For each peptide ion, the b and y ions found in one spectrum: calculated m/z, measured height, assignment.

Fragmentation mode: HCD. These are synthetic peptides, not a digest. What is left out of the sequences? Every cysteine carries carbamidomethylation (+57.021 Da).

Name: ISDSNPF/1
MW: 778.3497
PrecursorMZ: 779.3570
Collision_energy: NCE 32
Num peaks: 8
201.123 7 b2
263.139 100 y2
316.150 8 b3
377.182 6 y3
403.182 6 b4
517.225 10 b5
579.241 1 y5
614.278 1 b6

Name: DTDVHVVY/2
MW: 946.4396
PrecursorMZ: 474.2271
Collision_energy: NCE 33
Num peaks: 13
182.081 100 y1
217.082 17 b2
281.150 6 y2
284.622 2 b5^2+
332.109 7 b3
334.156 6 b6^2+
431.177 4 b4
517.277 7 y4
568.236 58 b5
616.345 4 y5
667.305 40 b6
731.372 7 y6
766.373 8 b7

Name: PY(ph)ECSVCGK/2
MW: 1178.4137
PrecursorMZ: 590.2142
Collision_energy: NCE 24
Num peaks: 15
147.113 22 y1
204.134 67 y2
341.090 61 b2
364.165 100 y3
463.233 13 y4
470.132 34 b3
550.265 24 y5
630.163 30 b4
710.296 30 y6
717.195 24 b5
816.263 40 b6
839.339 68 y7
976.294 22 b7
1033.316 12 b8
1082.368 46 y8

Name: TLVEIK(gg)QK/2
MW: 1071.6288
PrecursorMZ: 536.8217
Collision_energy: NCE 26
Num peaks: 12
147.113 8 y1
215.139 89 b2
275.171 6 y2
314.207 16 b3
429.756 39 y6^2+
443.250 14 b4
486.298 8 y7^2+
517.309 27 y3
556.334 3 b5
630.393 33 y4
759.436 84 y5
858.504 100 y6

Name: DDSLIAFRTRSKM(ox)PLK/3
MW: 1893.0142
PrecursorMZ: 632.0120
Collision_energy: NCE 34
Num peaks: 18
147.113 100 y1
231.061 72 b2
260.197 15 y2
318.093 57 b3
357.250 26 y3
431.177 13 b4
504.285 4 y4
588.312 8 b10^2+
675.887 11 y11^2+
695.875 32 b12^2+
719.412 4 y6
732.429 21 y12^2+
769.393 23 b13^2+
788.971 8 y13^2+
817.920 4 b14^2+
832.487 19 y14^2+
874.462 15 b15^2+
918.468 2 b8

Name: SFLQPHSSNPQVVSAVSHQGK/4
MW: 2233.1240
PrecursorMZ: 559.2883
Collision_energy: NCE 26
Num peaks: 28
147.113 14 y1
204.134 6 y2
235.108 78 b2
332.193 6 y3
348.192 14 b3
407.214 19 y8^2+
412.895 17 y12^3+
456.749 19 y9^2+
469.252 8 y4
476.250 6 b4
506.283 14 y10^2+
548.265 3 b10^2+
554.617 6 y16^3+
556.284 28 y5
586.968 89 y17^3+
612.294 11 b11^2+
618.838 14 y12^2+
629.654 6 y18^3+
655.352 17 y6
667.348 100 y19^3+
716.371 8 y20^3+
726.389 25 y7
762.892 11 y15^2+
813.421 61 y8
879.948 47 y17^2+
912.490 33 y9
998.469 11 b9
1011.558 17 y10

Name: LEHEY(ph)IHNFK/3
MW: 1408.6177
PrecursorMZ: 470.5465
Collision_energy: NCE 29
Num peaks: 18
147.113 28 y1
243.134 17 b2
273.145 4 y4^2+
294.181 14 y2
380.193 4 b3
408.224 19 y3
433.178 4 b6^2+
501.708 9 b7^2+
515.723 12 y7^2+
545.283 16 y4
558.729 20 b8^2+
584.253 100 y8^2+
632.263 3 b9^2+
648.774 23 y9^2+
658.367 4 y5
752.265 10 b5
901.397 14 y6
1030.439 15 y7

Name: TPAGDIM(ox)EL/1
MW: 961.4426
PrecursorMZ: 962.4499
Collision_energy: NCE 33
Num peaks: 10
199.108 26 b2
270.145 18 b3
327.166 9 b4
408.180 16 y3
442.193 100 b5
521.264 5 y4
555.277 20 b6
702.313 13 b7
831.355 6 b8
861.402 8 y8

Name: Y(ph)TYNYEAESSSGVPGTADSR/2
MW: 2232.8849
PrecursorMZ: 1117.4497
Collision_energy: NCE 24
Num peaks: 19
262.151 4 y2
377.178 1 y3
448.215 1 y4
622.191 2 b4
703.337 100 y7
785.254 5 b5
859.427 6 y9
914.297 2 b6
946.459 8 y10
985.334 5 b7
1033.491 6 y11
1114.376 6 b8
1120.523 11 y12
1201.409 2 b9
1249.566 6 y13
1320.603 8 y14
1449.645 6 y15
1531.562 17 b13
1612.708 2 y16

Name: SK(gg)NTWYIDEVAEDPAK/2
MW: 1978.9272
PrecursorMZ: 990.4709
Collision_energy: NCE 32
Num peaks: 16
147.113 12 y1
315.203 100 y3
330.177 25 b2
430.230 23 y4
444.220 22 b3
559.272 21 y5
630.309 46 y6
729.378 22 y7
731.347 12 b5
858.420 24 y8
973.447 50 y9
1086.531 50 y10
1249.595 71 y11
1435.674 40 y12
1536.722 21 y13
1650.765 20 y14

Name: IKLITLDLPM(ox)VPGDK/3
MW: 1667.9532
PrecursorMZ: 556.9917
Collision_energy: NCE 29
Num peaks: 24
147.113 3 y1
208.611 1 y4^2+
242.186 6 b2
262.140 2 y2
319.161 2 y3
355.270 4 b3
380.189 100 y7^2+
399.260 8 b7^2+
416.214 42 y4
436.731 7 y8^2+
468.354 5 b4
515.282 11 y5
569.402 5 b5
577.846 1 b10^2+
662.318 11 y6
682.486 5 b6
759.371 68 y7
778.442 2 y14^2+
797.513 50 b7
872.455 3 y8
910.597 14 b8
987.482 6 y9
1154.685 1 b10
1201.613 2 y11